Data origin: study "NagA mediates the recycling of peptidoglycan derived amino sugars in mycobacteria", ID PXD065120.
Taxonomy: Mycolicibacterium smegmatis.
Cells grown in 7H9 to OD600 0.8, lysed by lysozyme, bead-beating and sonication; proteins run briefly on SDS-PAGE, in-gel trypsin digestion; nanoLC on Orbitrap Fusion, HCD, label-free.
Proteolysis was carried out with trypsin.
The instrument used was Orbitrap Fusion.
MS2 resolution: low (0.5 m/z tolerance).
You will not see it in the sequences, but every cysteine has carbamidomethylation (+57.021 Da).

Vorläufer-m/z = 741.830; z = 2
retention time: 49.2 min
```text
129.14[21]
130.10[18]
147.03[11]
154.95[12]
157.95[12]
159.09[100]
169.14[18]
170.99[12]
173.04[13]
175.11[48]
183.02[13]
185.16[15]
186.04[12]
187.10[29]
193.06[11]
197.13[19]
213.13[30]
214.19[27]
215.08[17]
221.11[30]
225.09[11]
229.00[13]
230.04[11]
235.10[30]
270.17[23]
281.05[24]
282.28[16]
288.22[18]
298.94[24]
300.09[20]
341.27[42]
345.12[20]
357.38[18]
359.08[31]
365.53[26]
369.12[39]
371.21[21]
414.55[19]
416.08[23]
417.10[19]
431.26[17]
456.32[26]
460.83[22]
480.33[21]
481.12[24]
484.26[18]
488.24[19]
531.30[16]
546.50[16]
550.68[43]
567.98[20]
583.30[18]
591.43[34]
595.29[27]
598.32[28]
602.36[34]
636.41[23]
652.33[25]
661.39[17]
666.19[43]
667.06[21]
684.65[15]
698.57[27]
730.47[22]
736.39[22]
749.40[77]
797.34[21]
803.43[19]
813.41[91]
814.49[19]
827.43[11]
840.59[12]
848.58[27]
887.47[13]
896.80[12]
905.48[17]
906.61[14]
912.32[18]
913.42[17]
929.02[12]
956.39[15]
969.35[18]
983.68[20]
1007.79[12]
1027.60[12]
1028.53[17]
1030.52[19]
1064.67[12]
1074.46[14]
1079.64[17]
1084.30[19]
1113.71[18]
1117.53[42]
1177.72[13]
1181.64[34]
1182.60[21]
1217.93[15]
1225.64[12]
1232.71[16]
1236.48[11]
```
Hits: {"SVDPDGVFASDM(ox)AR": "near certain"}
Mods: oxidation on M12
Chemical formula: C61H95N17O24S
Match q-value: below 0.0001
Species: Mycolicibacterium smegmatis
Neutral mass: 1481.645 Da
Assignments:
- a(2), 159.09
- y(7), 813.41
- y(1), 175.11
- y(6), 666.19
- y(11), 1181.64
- y(11)^2, 591.43
- b(2), 187.10
- y(13)^2, 698.57
- y(5), 595.29
- b(7)-18, 652.33
- y(11) isotope, 1182.60
- a(4), 371.21
- y(6) isotope, 667.06
- y(7) isotope, 814.49
- b(2)-18, 169.14
- y(9), 969.35
- y(8), 912.32